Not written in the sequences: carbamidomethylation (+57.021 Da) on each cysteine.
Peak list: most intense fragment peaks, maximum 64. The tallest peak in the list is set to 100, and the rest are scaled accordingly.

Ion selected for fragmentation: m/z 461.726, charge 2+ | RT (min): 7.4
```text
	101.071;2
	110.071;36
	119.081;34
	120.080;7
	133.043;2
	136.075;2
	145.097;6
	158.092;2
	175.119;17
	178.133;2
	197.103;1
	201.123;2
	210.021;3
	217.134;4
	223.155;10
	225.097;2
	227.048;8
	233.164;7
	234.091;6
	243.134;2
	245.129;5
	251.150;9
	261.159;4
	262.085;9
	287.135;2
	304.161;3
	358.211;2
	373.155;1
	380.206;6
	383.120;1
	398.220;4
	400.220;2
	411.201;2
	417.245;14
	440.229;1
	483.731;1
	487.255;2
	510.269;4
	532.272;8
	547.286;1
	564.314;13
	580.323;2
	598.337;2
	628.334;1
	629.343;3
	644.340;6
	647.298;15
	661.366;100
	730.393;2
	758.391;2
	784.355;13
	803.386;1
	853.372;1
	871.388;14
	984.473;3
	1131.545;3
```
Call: TCPFLER
P(correct): 0.99
Mods: only the fixed ones
Formula: C40H63N11O12S
Intensity explained: 51%
Bonds covered: 6 of 6
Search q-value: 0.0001
Neutral mass: 921.437 Da
Assigned peaks:
immonium F: 120.080
immonium C(cam): 133.043
y1-NH3: 158.092
y1: 175.119
int PF-CO: 217.134
int FL-CO: 233.164
a2: 234.091
int LE: 243.134
int PF: 245.129
int FL: 261.159
b2: 262.085
y2-NH3: 287.135
y2: 304.161
int PFL: 358.211
y3-NH3: 400.220
y6++: 411.201
y3: 417.245
int PFLE: 487.255
y4-NH3: 547.286
y4: 564.314
y5-NH3: 644.340
y5: 661.366
y6-H2O: 803.386

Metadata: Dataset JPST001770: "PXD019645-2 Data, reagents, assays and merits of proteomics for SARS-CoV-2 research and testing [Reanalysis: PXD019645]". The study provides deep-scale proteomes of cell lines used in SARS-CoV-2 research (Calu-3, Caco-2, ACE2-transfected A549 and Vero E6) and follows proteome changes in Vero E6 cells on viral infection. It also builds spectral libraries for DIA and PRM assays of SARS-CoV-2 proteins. The proteins were cleaved with trypsin. Instrument: Orbitrap Fusion Lumos.